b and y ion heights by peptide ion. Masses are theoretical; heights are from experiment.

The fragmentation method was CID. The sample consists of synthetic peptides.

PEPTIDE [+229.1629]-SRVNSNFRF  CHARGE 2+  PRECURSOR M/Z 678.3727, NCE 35
(317.202,15) [b1]
(322.187,30) [y2]
(387.227,15) [b5(2+)]
(392.690,15) [y6(2+)]
(442.225,15) [y7(2+)]
(444.248,60) [b6(2+)]
(469.256,75) [y3]
(473.303,89) [b2]
(517.783,134) [b7(2+)]
(520.275,30) [y8(2+)]
(572.372,75) [b3]
(583.299,75) [y4]
(595.833,999) [b8(2+)]
(686.415,45) [b4]
(773.447,15) [b5]
(784.374,60) [y6]
(883.442,149) [y7]
(887.490,75) [b6]
(1034.558,104) [b7]

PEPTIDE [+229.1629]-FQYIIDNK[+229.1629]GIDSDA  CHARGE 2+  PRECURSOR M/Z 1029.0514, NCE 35
(377.239,40) [b1]
(505.297,80) [b2]
(668.361,120) [b3]
(740.932,150) [b8(2+)]
(769.443,100) [b9(2+)]
(781.445,150) [b4]
(825.985,90) [b10(2+)]
(883.498,999) [b11(2+)]
(894.529,90) [b5]
(927.014,70) [b12(2+)]
(934.504,40) [y7]
(984.528,819) [b13(2+)]
(1009.556,400) [b6]
(1048.547,250) [y8]
(1123.599,30) [b7]
(1163.574,70) [y9]
(1276.658,80) [y10]
(1389.742,50) [y11]
(1552.806,30) [y12]
(1680.864,10) [y13]

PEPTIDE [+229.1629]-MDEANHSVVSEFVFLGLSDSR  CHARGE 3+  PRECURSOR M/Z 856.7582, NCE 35
(262.151,96) [y2]
(317.661,12) [y6(2+)]
(361.211,12) [b1]
(374.203,12) [y7(2+)]
(377.178,193) [y3]
(447.738,24) [y8(2+)]
(464.210,229) [y4]
(476.238,132) [b2]
(497.272,12) [y9(2+)]
(507.729,217) [b7(2+)]
(557.263,193) [b8(2+)]
(570.806,96) [y10(2+)]
(577.294,169) [y5]
(605.280,120) [b3]
(606.798,301) [b9(2+)]
(634.315,698) [y6]
(635.327,253) [y11(2+)]
(650.314,144) [b10(2+)]
(676.317,120) [b4]
(678.843,72) [y12(2+)]
(714.835,470) [b11(2+)]
(728.378,108) [y13(2+)]
(747.400,289) [y7]
(777.912,108) [y14(2+)]
(788.369,999) [b12(2+)]
(790.360,313) [b5]
(821.428,361) [y15(2+)]
(837.903,734) [b13(2+)]
(894.468,518) [y8]
(911.438,770) [b14(2+)]
(927.419,96) [b6]
(946.979,72) [y17(2+)]
(967.980,770) [b15(2+)]
(982.497,72) [y18(2+)]
(993.536,397) [y9]
(996.490,662) [b16(2+)]
(1014.451,24) [b7]
(1047.019,72) [y19(2+)]
(1053.032,156) [b17(2+)]
(1096.548,277) [b18(2+)]
(1104.532,36) [y20(2+)]
(1113.520,72) [b8]
(1140.605,301) [y10]
(1154.062,144) [b19(2+)]
(1197.578,132) [b20(2+)]
(1212.588,84) [b9]
(1269.647,108) [y11]
(1299.620,12) [b10]
(1356.679,265) [y12]
(1428.663,12) [b11]
(1455.748,108) [y13]
(1554.816,205) [y14]
(1641.848,12) [y15]

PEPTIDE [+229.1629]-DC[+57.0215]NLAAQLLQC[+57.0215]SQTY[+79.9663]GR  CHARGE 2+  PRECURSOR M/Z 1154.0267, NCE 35
(345.197,60) [b1]
(475.170,40) [y3]
(505.228,60) [b2]
(576.218,30) [y4]
(596.744,20) [y9(2+)]
(619.271,150) [b3]
(653.286,20) [y10(2+)]
(704.276,150) [y5]
(717.316,20) [y11(2+)]
(732.355,210) [b4]
(788.353,20) [y13(2+)]
(791.308,140) [y6]
(803.392,340) [b5]
(874.429,220) [b6]
(901.916,10) [y15(2+)]
(951.339,70) [y7]
(981.932,60) [y16(2+)]
(1002.488,390) [b7]
(1079.398,80) [y8]
(1115.572,999) [b8]
(1192.482,230) [y9]
(1228.656,330) [b9]
(1305.566,200) [y10]
(1356.714,220) [b10]
(1433.624,20) [y11]
(1504.661,150) [y12]
(1516.745,90) [b11]
(1575.698,110) [y13]
(1603.777,50) [b12]
(1688.783,50) [y14]
(1731.836,40) [b13]
(1802.826,20) [y15]
(1832.883,20) [b14]
(1962.856,40) [y16]

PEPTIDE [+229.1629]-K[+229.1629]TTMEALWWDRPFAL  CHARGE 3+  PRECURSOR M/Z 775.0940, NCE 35
(294.218,20) [b1(2+)]
(302.184,20) [y5(2+)]
(344.742,40) [b2(2+)]
(359.698,10) [y6(2+)]
(395.265,70) [b3(2+)]
(447.260,50) [y4]
(460.786,100) [b4(2+)]
(525.307,749) [b5(2+)]
(545.777,30) [y8(2+)]
(560.825,999) [b6(2+)]
(587.428,90) [b1]
(602.319,10) [y9(2+)]
(603.361,480) [y5]
(617.367,989) [b7(2+)]
(637.838,30) [y10(2+)]
(688.476,130) [b2]
(702.359,20) [y11(2+)]
(710.407,320) [b8(2+)]
(718.388,360) [y6]
(789.523,40) [b3]
(803.447,60) [b9(2+)]
(860.960,460) [b10(2+)]
(904.468,460) [y7]
(920.564,30) [b4]
(939.011,190) [b11(2+)]
(1049.607,60) [b5]
(1061.071,70) [b13(2+)]
(1090.547,410) [y8]
(1096.590,70) [b14(2+)]
(1120.644,80) [b6]
(1203.631,100) [y9]
(1233.728,120) [b7]
(1274.668,80) [y10]
(1403.711,40) [y11]
(1419.807,20) [b8]
(1534.751,20) [y12]

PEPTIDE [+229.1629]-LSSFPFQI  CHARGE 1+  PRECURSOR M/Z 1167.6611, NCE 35
(343.254,80) [b1]
(430.286,150) [b2]
(504.282,90) [y4]
(517.318,350) [b3]
(651.350,50) [y5]
(664.387,899) [b4]
(738.382,10) [y6]
(761.440,100) [b5]
(825.414,40) [y7]
(908.508,360) [b6]
(1036.567,999) [b7]